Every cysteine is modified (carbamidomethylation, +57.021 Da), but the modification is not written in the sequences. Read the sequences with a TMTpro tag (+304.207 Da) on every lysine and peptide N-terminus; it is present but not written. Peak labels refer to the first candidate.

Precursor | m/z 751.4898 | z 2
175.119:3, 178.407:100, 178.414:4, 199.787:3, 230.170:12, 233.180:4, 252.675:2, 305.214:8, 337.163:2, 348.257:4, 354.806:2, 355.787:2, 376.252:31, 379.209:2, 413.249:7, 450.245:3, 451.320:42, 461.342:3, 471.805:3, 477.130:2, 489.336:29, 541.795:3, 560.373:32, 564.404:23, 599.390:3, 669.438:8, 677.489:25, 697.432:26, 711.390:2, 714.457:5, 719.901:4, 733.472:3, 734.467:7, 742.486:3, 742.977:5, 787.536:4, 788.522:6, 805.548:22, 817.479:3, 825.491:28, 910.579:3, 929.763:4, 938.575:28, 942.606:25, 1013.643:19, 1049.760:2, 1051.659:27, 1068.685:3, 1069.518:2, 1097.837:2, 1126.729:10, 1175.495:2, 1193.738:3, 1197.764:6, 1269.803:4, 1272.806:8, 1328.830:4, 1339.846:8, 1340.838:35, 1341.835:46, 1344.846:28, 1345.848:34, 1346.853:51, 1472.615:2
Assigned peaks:
ion	m/z
y1 +K	451.320
y2 +I	564.404
y3 +L	677.489
y4 +Q	805.548
y5 +H	942.606
y5++	471.805
y6 +A	1013.643
y7 +I	1126.729
b1 +A	376.252
b2 +I	489.336
b3 +A	560.373
b4 +H	697.432
b5 +Q	825.491
b5++	413.249
b6 +L	938.575
b7 +I	1051.659
y4-H2O	787.536
y4-NH3	788.522
a1	348.257
a2	461.342
a4	669.438
a6	910.579
p-H2O++	742.486
p-NH3++	742.977
int AHQ	337.163
int HQL	379.209
int IAHQ	450.245
cleaved tag	305.214
Peptide candidates:
* AIAHQLIK - high
Chemical formula: C57[13C]14H122N14[15N]4O16
Monoisotopic mass: 1500.9637 Da
Matched intensity: 51%
Bond coverage: 7 of 7
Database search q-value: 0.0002

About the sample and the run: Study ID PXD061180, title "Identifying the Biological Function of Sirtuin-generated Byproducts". Species sampled: Homo sapiens. Experimental condition: strain: HCT116; material: cell lysate; extract: soluble fraction after 48-58 °C heat gradient; multiplexed treatments: water control, O-acetyl-ADP-ribose, ADP-ribose, nicotinamide, NAD, AMP (1 mM each). Peptides were produced with trypsin as the protease. The spectra come from Orbitrap Fusion Lumos, and fragmentation was by HCD.